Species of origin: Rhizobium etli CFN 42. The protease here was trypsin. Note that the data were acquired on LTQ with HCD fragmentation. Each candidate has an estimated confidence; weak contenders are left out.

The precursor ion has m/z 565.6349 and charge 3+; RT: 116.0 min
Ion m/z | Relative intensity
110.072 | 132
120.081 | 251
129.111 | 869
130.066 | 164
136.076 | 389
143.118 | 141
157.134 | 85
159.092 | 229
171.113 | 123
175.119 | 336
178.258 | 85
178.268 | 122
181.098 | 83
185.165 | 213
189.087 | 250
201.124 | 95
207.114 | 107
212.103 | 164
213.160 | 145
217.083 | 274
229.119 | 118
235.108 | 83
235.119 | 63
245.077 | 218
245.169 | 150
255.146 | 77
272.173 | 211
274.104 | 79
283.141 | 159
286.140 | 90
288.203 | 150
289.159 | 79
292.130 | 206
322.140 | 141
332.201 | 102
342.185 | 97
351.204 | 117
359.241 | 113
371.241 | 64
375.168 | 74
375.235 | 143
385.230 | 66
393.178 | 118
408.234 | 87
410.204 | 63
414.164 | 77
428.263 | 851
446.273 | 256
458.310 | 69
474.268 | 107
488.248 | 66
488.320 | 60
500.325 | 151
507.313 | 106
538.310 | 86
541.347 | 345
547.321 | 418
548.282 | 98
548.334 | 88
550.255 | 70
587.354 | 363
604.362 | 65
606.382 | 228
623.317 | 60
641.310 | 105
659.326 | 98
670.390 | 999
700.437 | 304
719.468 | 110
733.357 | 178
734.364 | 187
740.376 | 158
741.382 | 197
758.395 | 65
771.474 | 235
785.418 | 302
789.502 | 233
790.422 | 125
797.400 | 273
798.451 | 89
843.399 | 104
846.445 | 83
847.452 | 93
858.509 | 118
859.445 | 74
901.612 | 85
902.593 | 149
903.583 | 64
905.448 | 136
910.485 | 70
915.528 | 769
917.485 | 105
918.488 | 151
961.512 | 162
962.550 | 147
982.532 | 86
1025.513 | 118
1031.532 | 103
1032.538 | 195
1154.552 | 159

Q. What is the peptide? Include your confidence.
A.
* M[Oxidation]LHSVGVGLDELGVPR, very high, 99%

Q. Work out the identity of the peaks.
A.
110.07,immonium H
175.12,y1
255.15,y2-NH3
272.17,y2
286.14,int. GLD
371.24,y3
428.26,y4
541.35,y5
641.31,b6
670.39,y6
740.38,b7
785.42,y7
797.40,b8
910.49,b9
961.51,b10-CH4SO
1025.51,b10
1154.55,b11
Another precursor seems to contribute: SEGSAILDAIR/2 at m/z 566.30, with b2 217.08, b3 274.10, y2 288.20, y3 359.24, y4 474.27, y5 587.35, y6 700.44, y7 771.47, y8 858.51, y9 915.53